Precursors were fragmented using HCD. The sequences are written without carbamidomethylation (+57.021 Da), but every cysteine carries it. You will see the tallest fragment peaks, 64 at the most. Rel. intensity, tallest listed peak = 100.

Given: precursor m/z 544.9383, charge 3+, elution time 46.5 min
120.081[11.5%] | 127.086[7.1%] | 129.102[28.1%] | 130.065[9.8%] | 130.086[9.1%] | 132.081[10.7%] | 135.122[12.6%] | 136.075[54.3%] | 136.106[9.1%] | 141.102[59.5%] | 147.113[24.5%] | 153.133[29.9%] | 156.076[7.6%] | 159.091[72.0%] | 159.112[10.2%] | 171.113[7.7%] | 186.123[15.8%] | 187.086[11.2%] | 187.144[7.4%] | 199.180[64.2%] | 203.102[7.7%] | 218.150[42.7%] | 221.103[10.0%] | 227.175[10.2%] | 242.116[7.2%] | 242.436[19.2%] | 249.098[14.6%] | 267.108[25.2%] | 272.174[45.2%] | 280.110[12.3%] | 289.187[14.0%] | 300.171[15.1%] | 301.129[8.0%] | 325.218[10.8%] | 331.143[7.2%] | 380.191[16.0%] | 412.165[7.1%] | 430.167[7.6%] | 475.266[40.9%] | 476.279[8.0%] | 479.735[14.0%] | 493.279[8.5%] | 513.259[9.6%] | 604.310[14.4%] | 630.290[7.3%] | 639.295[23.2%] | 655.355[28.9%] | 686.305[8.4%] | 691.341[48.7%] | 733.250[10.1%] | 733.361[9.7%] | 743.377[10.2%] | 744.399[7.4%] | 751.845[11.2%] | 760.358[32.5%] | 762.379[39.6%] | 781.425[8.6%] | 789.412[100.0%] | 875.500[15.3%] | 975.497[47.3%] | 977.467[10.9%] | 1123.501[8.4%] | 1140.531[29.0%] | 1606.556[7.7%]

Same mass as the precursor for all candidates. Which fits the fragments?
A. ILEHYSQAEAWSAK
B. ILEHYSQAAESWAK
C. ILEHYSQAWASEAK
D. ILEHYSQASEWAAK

D
The matched b and y ions number 11 for A, 11 for B, 11 for C and 14 for D.

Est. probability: 0.99
Peak annotations: 129.102 -> y1-H2O; 130.086 -> y1-NH3; 136.075 -> immonium Y; 147.113 -> y1; 159.091 -> immonium W; 199.180 -> a2; 218.150 -> y2; 227.175 -> b2; 249.098 -> internal EH-H2O; 267.108 -> internal EH; 289.187 -> y3; 301.129 -> internal HY; 380.191 -> internal LEH; 475.266 -> y4; 493.279 -> b4; 604.310 -> y5; 630.290 -> y11-H2O²⁺; 639.295 -> y11²⁺; 691.341 -> y6; 743.377 -> b6; 751.845 -> y13-NH3²⁺; 760.358 -> y13²⁺; 762.379 -> y7; 977.467 -> y9; 1123.501 -> y10-NH3; 1140.531 -> y10